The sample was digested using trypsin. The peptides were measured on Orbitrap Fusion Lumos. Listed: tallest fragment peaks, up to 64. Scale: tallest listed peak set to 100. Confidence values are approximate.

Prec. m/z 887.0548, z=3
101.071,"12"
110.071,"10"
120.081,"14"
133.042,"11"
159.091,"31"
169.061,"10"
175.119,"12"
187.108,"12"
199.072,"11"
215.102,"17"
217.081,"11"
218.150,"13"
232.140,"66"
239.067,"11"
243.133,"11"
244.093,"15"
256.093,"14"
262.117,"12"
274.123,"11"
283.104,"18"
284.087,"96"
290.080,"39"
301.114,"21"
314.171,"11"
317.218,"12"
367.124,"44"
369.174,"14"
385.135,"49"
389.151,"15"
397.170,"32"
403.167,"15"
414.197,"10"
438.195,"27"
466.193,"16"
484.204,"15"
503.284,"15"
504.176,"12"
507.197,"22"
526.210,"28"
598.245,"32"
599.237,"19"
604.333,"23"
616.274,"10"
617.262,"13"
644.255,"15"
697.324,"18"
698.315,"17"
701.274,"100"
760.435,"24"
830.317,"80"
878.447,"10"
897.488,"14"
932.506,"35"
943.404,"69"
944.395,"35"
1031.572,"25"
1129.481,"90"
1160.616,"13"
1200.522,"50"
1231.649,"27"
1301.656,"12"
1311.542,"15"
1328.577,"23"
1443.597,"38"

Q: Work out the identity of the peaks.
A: y1 +R (175.119); y2 +G (232.140); y4 +C(cam)D (507.197); y5 +H (644.255); y6 +G (701.274); y7 +E (830.317); y8 +L (943.404); y9 +W (1129.481); y10 +A (1200.522); y11 +Q (1328.577); y12 +D (1443.597); b3 +QGD (301.114); y11-17 (1311.542); b2-17 (169.061); b3-18 (283.104); b3-17 (284.087); b4-17 (385.135); b5-17 (484.204); b6-18 (598.245); a1 (101.071); internal VD-28 (187.108); internal DT-18 (199.072); internal VD (215.102); internal DT (217.081); internal LE (243.133); internal DQ (244.093); internal LC(cam) (274.123); internal C(cam)E (290.080); internal VDV (314.171); internal C(cam)EV (389.151); internal LC(cam)E (403.167); internal VDQA (414.197); internal C(cam)EVD (504.176); immonium H (110.071); immonium C(cam) (133.042); immonium W (159.091)

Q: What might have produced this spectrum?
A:
1) QGDTVDVLC(cam)EVDQAWLEGHC(cam)DGR [confident, 99%]

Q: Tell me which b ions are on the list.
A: b3.

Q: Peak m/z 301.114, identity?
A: m/z 301.114 represents b3, namely the first 3 residues (QGD), charge 1+.

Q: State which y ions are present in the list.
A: y1, y2, y4, y5, y6, y7, y8, y9, y10, y11 and y12.

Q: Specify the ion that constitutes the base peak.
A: Peak at m/z 701.274, assigned y6: the last 6 residues (GHCDGR), charge 1+.